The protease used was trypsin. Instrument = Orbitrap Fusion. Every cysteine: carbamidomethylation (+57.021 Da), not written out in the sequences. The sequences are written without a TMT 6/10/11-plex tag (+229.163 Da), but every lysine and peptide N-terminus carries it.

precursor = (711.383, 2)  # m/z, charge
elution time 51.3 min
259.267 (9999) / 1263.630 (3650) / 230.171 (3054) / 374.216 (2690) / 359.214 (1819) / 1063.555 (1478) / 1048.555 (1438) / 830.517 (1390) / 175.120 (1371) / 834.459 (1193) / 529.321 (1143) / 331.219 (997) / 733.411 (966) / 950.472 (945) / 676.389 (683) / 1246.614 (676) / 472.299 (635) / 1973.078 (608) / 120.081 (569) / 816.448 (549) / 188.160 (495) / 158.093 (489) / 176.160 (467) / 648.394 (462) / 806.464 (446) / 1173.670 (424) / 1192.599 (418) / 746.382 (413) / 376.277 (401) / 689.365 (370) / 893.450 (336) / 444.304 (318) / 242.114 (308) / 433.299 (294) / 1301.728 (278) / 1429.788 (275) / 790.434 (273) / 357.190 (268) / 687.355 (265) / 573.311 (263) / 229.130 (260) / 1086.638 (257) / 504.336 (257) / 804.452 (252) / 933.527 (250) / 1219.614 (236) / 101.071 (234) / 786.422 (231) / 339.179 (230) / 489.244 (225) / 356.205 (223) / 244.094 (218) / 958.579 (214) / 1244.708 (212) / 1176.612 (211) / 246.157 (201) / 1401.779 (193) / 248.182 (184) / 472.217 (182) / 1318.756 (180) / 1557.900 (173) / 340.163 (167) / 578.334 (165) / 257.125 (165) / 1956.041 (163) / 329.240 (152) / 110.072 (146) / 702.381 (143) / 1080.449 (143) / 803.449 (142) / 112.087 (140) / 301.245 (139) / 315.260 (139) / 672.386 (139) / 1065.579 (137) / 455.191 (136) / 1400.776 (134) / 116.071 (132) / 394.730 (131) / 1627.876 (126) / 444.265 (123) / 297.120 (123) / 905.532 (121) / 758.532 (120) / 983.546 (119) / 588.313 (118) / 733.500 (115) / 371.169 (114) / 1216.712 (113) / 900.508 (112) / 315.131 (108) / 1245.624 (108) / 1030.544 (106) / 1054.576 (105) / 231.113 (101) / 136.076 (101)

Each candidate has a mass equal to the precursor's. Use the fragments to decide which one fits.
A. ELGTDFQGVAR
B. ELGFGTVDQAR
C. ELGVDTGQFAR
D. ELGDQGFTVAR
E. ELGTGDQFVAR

Pick B, ELGFGTVDQAR. Matched b and y fragment ions: 9 for A, 19 for B, 9 for C, 9 for D and 9 for E.

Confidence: 0.99
Interpreted peaks: 101.071 -> Q immonium; 112.087 -> R-NH3 immonium; 120.081 -> F immonium; 158.093 -> y(1)-NH3+; 175.120 -> y(1)+; 229.130 -> y(2)-NH3+; 230.171 -> cleaved tag; 246.157 -> y(2)+; 315.131 -> int DQA; 331.219 -> a(1)+; 356.205 -> y(3)-H2O+; 357.190 -> y(3)-NH3+; 359.214 -> b(1)+; 374.216 -> y(3)+; 444.304 -> a(2)+; 472.217 -> y(4)-NH3+; 472.299 -> b(2)+; 489.244 -> y(4)+; 529.321 -> b(3)+; 588.313 -> y(5)+; 648.394 -> a(4)+; 676.389 -> b(4)+; 689.365 -> y(6)+; 702.381 -> precursor-H2O++; 733.411 -> b(5)+; 746.382 -> y(7)+; 806.464 -> a(6)+; 816.448 -> b(6)-H2O+; 834.459 -> b(6)+; 893.450 -> y(8)+; 905.532 -> a(7)+; 933.527 -> b(7)+; 950.472 -> y(9)+; 1030.544 -> b(8)-H2O+; 1048.555 -> b(8)+; 1063.555 -> y(10)+; 1176.612 -> b(9)+
Another precursor seems to contribute: VEDNVLTVARPSDQK [z=3] - 376.277 -> y(1)+; 504.336 -> y(2)+; 573.311 -> b(3)+; 687.355 -> b(4)+; 786.422 -> b(5)+; 803.449 -> y(5)+